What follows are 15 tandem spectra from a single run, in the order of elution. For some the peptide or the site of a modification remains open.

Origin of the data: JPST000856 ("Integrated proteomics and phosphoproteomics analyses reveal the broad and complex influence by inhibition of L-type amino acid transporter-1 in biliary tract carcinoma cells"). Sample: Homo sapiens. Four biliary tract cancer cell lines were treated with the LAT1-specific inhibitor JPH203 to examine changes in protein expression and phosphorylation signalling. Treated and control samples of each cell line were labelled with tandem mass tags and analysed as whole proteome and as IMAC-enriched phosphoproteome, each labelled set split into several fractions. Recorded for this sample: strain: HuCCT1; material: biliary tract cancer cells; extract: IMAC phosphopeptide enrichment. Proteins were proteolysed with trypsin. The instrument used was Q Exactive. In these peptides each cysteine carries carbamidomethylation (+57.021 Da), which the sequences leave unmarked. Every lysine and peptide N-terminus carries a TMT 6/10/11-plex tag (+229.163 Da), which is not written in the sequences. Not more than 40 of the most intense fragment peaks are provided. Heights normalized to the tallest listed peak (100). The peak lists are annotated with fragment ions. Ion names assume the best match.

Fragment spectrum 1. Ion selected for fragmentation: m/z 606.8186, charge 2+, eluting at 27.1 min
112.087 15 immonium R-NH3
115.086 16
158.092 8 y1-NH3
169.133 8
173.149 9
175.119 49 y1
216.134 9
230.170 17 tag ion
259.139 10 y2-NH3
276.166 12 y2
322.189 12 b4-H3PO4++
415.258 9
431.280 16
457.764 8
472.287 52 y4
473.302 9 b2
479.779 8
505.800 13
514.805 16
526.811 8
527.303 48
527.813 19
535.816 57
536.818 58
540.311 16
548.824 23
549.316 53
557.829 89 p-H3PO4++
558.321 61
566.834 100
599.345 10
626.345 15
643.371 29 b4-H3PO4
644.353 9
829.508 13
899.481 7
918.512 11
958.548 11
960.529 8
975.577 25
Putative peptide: SRTS(+79.97)PVTR (confidence 90%)
Mods: phosphorylation on S4 | Theoretical neutral mass: 1211.6226 Da | Matched intensity: 31% | Source protein: Serine/arginine repetitive matrix protein 2 (SRRM2, Q9UQ35)

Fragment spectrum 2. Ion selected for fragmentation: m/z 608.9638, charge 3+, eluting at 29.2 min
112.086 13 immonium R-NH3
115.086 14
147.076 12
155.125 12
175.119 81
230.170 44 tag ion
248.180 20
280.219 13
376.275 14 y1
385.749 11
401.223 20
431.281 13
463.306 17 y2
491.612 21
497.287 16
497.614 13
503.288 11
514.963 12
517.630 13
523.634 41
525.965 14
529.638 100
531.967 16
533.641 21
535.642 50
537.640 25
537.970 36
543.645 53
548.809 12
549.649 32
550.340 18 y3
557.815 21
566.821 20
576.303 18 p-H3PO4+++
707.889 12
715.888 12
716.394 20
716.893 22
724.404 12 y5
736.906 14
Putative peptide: RSASS(+79.97)ESSSSSSK (confidence 25%); RSAS(+79.97)SESSSSSSK (confidence 20%); RSASSES(+79.97)SSSSSK (confidence 15%); RSASSESS(+79.97)SSSSK (confidence 15%)
The doubt is over which residue is modified.

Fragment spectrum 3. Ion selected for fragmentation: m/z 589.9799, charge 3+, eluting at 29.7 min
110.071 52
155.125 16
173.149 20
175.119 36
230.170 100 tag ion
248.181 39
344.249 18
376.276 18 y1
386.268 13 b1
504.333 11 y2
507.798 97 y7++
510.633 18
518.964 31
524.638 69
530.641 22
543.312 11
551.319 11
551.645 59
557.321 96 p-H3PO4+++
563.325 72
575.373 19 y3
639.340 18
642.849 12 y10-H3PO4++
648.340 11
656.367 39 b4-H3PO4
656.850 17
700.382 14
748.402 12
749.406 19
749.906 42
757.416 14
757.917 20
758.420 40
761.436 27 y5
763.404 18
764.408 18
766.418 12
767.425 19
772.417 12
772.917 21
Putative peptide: RSNS(+79.97)PRGEAQK (confidence 80%); RS(+79.97)NSPRGEAQK (confidence 20%)
The doubt is over which residue is modified.
Source protein: Msx2-interacting protein (SPEN, Q96T58)

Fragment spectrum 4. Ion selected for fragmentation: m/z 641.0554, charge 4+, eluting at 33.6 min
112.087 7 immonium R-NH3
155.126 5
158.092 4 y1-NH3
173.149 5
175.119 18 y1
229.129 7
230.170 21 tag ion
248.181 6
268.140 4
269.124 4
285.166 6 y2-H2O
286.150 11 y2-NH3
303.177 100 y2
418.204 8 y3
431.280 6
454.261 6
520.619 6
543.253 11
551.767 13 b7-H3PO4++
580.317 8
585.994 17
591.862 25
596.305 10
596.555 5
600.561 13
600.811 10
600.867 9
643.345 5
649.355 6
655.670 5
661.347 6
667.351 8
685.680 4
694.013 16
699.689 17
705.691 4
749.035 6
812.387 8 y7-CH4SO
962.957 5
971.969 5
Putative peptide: S(+79.97)RSCREDQKPVM(+15.99)DDQR (confidence 55%); SRS(+79.97)CREDQKPVM(+15.99)DDQR (confidence 35%)
The doubt is over which residue is modified.
Source protein: HLA class II histocompatibility antigen gamma chain (CD74, P04233)

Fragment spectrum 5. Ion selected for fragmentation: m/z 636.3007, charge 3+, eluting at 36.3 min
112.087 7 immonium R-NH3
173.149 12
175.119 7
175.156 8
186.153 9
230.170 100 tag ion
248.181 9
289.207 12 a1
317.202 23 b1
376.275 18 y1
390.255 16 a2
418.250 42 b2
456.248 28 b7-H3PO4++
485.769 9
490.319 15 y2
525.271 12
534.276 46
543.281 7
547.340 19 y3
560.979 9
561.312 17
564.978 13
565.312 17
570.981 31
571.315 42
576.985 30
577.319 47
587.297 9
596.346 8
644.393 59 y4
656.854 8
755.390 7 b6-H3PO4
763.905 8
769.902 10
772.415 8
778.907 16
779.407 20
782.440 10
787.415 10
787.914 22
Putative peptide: STPGS(+79.97)NRSS(+79.97)PGNK (confidence 65%); STPGS(+79.97)NRS(+79.97)SPGNK (confidence 20%); STPGSNRS(+79.97)S(+79.97)PGNK (confidence 5%)
The doubt is over which residue is modified.

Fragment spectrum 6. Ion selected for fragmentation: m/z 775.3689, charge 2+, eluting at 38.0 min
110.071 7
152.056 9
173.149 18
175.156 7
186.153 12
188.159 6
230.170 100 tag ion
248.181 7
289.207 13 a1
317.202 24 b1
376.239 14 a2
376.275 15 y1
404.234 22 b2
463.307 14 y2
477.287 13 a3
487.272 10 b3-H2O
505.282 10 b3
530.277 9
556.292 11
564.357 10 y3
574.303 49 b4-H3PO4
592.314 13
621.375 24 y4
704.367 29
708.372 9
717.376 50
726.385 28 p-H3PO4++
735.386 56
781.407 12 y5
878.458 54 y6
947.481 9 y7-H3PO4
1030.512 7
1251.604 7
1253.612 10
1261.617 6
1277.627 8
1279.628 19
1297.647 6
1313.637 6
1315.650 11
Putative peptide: SSTS(+79.97)PCGTSK (confidence 99%)
Mods: phosphorylation on S4 | Theoretical neutral mass: 1548.7261 Da | Matched intensity: 56% | Source protein: Nuclear receptor corepressor 1 (NCOR1, O75376)

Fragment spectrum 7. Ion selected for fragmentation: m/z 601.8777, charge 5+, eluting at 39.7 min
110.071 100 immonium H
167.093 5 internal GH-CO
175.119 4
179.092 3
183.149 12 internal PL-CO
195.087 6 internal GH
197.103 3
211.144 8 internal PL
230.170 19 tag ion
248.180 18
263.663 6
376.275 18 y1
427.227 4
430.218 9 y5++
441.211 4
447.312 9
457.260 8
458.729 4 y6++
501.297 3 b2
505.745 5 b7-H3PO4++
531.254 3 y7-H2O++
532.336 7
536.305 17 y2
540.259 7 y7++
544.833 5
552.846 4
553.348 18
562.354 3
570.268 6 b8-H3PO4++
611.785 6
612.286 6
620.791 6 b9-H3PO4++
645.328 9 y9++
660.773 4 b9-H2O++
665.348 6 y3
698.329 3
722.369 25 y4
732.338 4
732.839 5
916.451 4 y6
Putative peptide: RDSSS(+79.97)HEETPGSHPLYGHGECK (confidence 40%); RDSS(+79.97)SHEETPGSHPLYGHGECK (confidence 30%); RDS(+79.97)SSHEETPGSHPLYGHGECK (confidence 25%)
The doubt is over which residue is modified.
Source protein: Forkhead box protein P4 (FOXP4, Q8IVH2)

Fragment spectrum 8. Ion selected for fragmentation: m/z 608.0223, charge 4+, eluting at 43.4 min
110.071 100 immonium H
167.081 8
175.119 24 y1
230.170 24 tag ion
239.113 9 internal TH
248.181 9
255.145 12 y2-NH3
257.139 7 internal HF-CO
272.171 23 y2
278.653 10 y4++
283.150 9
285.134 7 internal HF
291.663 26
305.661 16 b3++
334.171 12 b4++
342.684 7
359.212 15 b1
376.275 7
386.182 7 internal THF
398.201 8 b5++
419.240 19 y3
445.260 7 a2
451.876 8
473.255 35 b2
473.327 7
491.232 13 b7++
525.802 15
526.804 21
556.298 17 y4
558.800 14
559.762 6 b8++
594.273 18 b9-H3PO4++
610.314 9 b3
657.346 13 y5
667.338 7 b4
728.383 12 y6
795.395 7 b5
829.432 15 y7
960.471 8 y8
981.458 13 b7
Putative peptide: ENHGQADHS(+79.97)PSMTATHFPR (confidence 95%); ENHGQADHSPS(+79.97)MTATHFPR (confidence 5%)
The doubt is over which residue is modified.
Mods: phosphorylation on S9 | Theoretical neutral mass: 2428.0582 Da | Matched intensity: 79%

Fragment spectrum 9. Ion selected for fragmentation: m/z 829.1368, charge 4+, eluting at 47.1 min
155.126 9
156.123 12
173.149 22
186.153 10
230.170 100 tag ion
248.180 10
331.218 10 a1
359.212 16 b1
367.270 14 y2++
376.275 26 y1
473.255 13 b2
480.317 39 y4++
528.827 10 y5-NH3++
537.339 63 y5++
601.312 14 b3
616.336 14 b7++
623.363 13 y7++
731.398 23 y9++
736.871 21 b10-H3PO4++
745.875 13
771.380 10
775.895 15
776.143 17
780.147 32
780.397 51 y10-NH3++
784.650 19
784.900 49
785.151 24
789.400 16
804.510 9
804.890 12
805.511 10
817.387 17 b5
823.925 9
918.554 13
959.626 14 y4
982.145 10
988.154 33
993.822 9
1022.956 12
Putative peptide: ENQSEGKGS(+79.97)DS(+79.97)DSEGDNPEKK (confidence 45%); ENQSEGKGS(+79.97)DSDS(+79.97)EGDNPEKK (confidence 35%); ENQSEGKGSDS(+79.97)DS(+79.97)EGDNPEKK (confidence 15%)
The doubt is over which residue is modified.
Source protein: Vacuolar protein sorting-associated protein 4A (VPS4A, Q9UN37)

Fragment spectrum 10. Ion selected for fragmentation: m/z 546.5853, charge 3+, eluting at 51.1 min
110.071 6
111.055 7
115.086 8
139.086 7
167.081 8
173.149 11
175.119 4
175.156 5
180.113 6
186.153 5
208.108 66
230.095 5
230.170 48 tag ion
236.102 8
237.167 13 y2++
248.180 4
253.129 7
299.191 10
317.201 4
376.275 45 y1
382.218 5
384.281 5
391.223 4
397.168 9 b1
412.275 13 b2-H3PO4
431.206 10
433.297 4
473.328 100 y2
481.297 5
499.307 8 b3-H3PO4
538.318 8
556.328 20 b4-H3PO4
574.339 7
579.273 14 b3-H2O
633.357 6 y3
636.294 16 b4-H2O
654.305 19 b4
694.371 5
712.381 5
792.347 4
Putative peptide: S(+79.97)LSGSS(+79.97)PCPK (confidence 90%); S(+79.97)LSGS(+79.97)SPCPK (confidence 5%)
The doubt is over which residue is modified.
Mods: phosphorylation on S1 and phosphorylation on S6 | Theoretical neutral mass: 1636.7339 Da | Matched intensity: 57% | Source protein: Serine/arginine repetitive matrix protein 2 (SRRM2, Q9UQ35)

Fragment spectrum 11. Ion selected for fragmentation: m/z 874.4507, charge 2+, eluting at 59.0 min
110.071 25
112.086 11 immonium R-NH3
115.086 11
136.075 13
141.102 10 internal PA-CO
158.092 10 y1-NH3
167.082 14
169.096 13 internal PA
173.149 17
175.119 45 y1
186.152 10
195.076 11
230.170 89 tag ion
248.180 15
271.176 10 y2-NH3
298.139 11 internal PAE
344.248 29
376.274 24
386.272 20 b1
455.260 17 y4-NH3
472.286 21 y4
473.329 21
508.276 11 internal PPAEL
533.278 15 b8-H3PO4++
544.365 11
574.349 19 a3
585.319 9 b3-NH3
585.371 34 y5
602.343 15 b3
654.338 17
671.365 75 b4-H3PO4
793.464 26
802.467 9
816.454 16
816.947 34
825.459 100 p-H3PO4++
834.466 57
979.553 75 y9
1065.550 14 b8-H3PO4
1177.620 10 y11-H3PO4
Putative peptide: RSES(+79.97)PPAELPSLR (confidence 99%)
Mods: phosphorylation on S4 | Theoretical neutral mass: 1746.8869 Da | Matched intensity: 64% | Source protein: E3 ubiquitin-protein ligase TRIP12 (TRIP12, Q14669)

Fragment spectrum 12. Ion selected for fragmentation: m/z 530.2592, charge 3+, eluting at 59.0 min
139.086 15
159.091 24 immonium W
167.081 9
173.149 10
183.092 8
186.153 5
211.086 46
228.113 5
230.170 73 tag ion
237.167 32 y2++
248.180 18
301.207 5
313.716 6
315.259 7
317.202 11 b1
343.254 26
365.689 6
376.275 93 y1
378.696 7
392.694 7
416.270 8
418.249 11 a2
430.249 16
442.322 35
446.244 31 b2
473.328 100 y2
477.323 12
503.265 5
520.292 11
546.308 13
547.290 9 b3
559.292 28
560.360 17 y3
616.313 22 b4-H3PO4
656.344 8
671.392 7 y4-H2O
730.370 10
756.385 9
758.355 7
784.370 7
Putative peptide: SETS(+79.97)WESPK (confidence 90%)
Mods: phosphorylation on S4 | Theoretical neutral mass: 1587.7587 Da | Matched intensity: 55% | Source protein: Protein LYRIC (MTDH, Q86UE4)

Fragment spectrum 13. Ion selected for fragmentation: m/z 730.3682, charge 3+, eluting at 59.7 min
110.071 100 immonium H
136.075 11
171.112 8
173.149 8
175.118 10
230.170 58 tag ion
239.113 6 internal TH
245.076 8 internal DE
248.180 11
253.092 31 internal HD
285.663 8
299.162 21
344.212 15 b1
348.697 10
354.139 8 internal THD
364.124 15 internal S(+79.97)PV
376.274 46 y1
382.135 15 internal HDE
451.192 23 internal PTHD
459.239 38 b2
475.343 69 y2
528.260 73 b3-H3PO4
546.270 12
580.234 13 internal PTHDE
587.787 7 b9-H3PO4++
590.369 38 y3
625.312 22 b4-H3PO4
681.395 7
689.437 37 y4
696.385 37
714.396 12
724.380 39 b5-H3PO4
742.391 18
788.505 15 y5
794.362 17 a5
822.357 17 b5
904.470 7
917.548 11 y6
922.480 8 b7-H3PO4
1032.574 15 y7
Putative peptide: NDS(+79.97)PVPTHDEVVDVK (confidence 80%); NDSPVPT(+79.97)HDEVVDVK (confidence 20%)
The doubt is over which residue is modified.
Source protein: Exophilin-5 (EXPH5, Q8NEV8)

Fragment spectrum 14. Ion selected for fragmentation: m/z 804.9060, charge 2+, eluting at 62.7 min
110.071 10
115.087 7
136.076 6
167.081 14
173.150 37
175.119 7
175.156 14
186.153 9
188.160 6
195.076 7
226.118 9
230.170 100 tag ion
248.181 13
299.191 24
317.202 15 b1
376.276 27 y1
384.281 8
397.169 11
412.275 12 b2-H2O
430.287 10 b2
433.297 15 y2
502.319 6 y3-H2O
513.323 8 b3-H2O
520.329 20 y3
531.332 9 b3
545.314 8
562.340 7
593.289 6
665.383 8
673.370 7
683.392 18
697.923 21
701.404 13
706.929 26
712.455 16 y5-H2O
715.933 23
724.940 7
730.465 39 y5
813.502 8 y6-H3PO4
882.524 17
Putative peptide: SITS(+79.97)T(+79.97)PLSGK (confidence 75%); S(+79.97)ITST(+79.97)PLSGK (confidence 10%)
The doubt is over which residue is modified.
Source protein: Ankycorbin (RAI14, Q9P0K7)

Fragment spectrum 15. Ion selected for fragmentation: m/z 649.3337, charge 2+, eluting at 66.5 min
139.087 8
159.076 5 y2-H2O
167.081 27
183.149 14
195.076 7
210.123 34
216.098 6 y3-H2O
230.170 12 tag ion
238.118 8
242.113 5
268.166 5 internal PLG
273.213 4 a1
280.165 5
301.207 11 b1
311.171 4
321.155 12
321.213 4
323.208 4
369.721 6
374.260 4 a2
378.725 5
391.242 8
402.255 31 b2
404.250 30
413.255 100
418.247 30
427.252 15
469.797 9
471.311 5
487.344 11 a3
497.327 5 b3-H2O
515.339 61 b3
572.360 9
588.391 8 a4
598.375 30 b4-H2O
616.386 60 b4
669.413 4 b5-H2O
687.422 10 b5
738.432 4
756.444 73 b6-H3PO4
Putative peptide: ATLTAS(+79.97)PLGAS (confidence 99%)
Mods: phosphorylation on S6 | Theoretical neutral mass: 1296.6529 Da | Matched intensity: 49% | Source protein: Chromatin assembly factor 1 subunit A (CHAF1A, Q13111)